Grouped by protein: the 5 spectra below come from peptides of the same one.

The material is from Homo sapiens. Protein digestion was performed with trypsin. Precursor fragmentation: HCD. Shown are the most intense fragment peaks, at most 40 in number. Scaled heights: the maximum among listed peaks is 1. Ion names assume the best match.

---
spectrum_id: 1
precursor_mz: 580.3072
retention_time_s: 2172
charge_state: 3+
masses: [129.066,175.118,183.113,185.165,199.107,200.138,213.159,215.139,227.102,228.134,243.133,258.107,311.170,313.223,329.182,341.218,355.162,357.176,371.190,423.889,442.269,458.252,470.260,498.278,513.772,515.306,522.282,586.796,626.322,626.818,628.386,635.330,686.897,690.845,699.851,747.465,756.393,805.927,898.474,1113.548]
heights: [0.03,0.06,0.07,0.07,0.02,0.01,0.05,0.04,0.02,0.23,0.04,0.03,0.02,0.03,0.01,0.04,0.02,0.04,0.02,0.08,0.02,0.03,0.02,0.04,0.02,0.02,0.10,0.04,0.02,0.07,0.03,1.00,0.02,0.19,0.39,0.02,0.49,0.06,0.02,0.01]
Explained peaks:
- y(1) +R, 175.12
- y(4) +PSR, 515.31
- y(5) +L, 628.39
- y(8)^2 +GTE, 458.25
- y(9)^2 +Q, 522.28
- y(11)^2 +PE, 635.33
- y(12)^2 +E, 699.85
- y(13)^2 +I, 756.39
- y(14)^2 +V, 805.93
- b(2) +GA, 129.07
- b(3) +V, 228.13
- b(4) +I, 341.22
- b(5) +E, 470.26
- y(4)-NH3, 498.28
- y(8)-NH3, 898.47
- y(9)-NH3^2, 513.77
- y(11)-H2O^2, 626.32
- y(11)-NH3^2, 626.82
- y(12)-H2O^2, 690.85
- a(3), 200.14
- a(4), 313.22
- a(5), 442.27
- internal VI-CO, 185.17
- internal EP-CO, 199.11
- internal VI, 213.16
- internal IE-CO, 215.14
- internal EP, 227.10
- internal IE, 243.13
- internal EQ, 258.11
- internal PEQ, 355.16
Ranked matches:
#1 GAVIEPEQGTELPSRR [near certain, 99%]

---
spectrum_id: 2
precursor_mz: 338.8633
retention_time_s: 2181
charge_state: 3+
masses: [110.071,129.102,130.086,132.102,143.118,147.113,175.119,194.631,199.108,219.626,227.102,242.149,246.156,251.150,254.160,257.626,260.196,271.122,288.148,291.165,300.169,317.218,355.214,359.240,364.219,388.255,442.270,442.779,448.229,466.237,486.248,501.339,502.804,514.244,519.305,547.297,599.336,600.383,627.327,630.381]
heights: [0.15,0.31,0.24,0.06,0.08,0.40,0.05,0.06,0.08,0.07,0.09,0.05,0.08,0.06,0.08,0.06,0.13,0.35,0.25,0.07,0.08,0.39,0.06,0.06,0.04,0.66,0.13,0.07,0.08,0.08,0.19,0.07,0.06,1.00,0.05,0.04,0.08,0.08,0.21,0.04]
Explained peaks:
- y(1) +K, 147.11
- y(2) +L, 260.20
- y(3) +G, 317.22
- y(4) +A, 388.26
- y(4)^2, 194.63
- y(5) +I, 501.34
- y(6) +E, 630.38
- y(7)^2 +P, 364.22
- y(8)^2 +R, 442.27
- b(2) +MR, 288.15
- b(4) +PE, 514.24
- b(4)^2, 257.63
- b(5) +I, 627.33
- y(1)-H2O, 129.10
- y(1)-NH3, 130.09
- y(7)-H2O^2, 355.21
- b(2)-NH3, 271.12
- a(4), 486.25
- a(5), 599.34
- internal PE-CO, 199.11
- internal PE, 227.10
- internal IAG, 242.15
- internal RP, 254.16
Ranked matches:
#1 MRPEIAGLK [near certain, 99%]

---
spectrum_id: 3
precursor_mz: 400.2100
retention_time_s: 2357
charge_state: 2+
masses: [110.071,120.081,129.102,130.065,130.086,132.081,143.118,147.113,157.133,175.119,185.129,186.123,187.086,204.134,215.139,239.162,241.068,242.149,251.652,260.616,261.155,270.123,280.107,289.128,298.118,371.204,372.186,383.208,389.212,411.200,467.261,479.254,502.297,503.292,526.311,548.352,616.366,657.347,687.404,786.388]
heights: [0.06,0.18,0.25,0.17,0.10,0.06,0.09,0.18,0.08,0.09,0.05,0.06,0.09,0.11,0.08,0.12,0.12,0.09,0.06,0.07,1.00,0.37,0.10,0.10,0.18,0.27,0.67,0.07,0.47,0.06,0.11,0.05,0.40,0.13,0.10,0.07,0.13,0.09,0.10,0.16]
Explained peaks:
- y(1) +K, 147.11
- y(2) +G, 204.13
- y(3) +G, 261.16
- y(4) +Q, 389.21
- y(5) +I, 502.30
- y(5)^2, 251.65
- b(2) +(-17.03)-QW, 298.12
- b(3) +I, 411.20
- y(1)-H2O, 129.10
- y(1)-NH3, 130.09
- y(2)-H2O, 186.12
- y(4)-H2O, 371.20
- y(4)-NH3, 372.19
- b(2)-H2O, 280.11
- a(2), 270.12
- a(3), 383.21
- internal IQ, 242.15
Ranked matches:
#1 (-17.03)-QWIQGGK [very likely, 90%]

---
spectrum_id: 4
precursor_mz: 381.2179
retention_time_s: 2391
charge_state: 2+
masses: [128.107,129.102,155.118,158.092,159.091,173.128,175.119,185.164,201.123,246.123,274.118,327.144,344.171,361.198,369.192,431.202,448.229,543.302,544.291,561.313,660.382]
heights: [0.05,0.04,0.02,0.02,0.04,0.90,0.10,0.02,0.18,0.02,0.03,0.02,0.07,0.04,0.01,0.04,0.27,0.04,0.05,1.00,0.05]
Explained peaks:
- y(1) +R, 175.12
- y(2) +W, 361.20
- y(3) +S, 448.23
- y(4) +I, 561.31
- y(5) +V, 660.38
- b(2) +TV, 201.12
- y(1)-NH3, 158.09
- y(2)-NH3, 344.17
- y(3)-NH3, 431.20
- y(4)-H2O, 543.30
- y(4)-NH3, 544.29
- a(2), 173.13
- internal SW-CO, 246.12
- internal SW, 274.12
- immonium W, 159.09
Ranked matches:
#1 TVISWR [near certain, 99%]

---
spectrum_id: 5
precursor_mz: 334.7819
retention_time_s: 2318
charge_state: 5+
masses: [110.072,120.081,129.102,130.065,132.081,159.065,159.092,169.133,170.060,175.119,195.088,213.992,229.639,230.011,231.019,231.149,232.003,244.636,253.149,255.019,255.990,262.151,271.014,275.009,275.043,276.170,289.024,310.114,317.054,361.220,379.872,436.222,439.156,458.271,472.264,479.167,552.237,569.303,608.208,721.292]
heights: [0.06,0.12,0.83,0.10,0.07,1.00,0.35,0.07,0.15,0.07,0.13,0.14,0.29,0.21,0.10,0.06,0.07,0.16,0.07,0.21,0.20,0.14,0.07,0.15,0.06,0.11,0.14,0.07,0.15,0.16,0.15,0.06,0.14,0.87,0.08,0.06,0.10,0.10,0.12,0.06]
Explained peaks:
- y(1) +R, 175.12
- y(2) +S, 262.15
- y(3) +V, 361.22
- y(4) +P, 458.27
- y(4)^2, 229.64
- y(8)^2, 472.26
- y(10)^2 +GH, 569.30
- y(10)^3, 379.87
- b(2) +KF, 276.17
- internal GHD, 310.11
- internal GHDE, 439.16
- immonium H, 110.07
- immonium F, 120.08
- immonium W, 159.09
Ranked matches:
#1 KFAWGHDELKPVSR [near certain, 99%]

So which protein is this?
Endoplasmic reticulum mannosyl-oligosaccharide 1,2-alpha-mannosidase (MAN1B1, Q9UKM7).

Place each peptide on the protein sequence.
MRPEIAGLK (121-129), TVISWR (204-209), GAVIEPEQGTELPSRR (210-225), KFAWGHDELKPVSR (266-279), QWIQGGK (472-478).

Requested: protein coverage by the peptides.
Of 699 residues, they cover 52 (7%).